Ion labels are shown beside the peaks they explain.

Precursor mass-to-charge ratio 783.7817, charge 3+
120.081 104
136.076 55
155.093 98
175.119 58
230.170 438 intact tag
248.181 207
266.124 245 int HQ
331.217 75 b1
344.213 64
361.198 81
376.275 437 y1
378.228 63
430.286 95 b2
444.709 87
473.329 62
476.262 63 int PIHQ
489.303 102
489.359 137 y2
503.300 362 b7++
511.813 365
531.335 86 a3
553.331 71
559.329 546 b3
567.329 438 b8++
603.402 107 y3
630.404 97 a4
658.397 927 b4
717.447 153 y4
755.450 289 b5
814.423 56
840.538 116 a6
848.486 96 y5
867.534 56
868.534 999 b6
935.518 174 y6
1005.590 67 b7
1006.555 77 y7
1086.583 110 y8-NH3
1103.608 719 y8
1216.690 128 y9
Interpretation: (tmt)-TVEVPIHQLPASMNNLK(tmt)
Confidence in the match: 99%
Monoisotopic mass: 2348.3292 Da; Precursor error: -2.5 ppm; Bond coverage: 16 of 16; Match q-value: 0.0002; Protein: Transmembrane protein with metallophosphoesterase domain (TMPPE, Q6ZT21); Residues: 192-208; Observed mass: 2348.323 Da

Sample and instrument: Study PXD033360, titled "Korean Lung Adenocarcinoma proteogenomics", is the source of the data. The sample derives from Homo sapiens. Conditions of this sample: material: lung tissue; clinical group: never-smoker lung adenocarcinoma without EGFR or ALK alteration; extract: tryptic peptides, high-pH reversed-phase fraction, global proteome; fraction: 9. The digesting enzyme was trypsin. Note that the data were acquired on Q Exactive with HCD fragmentation.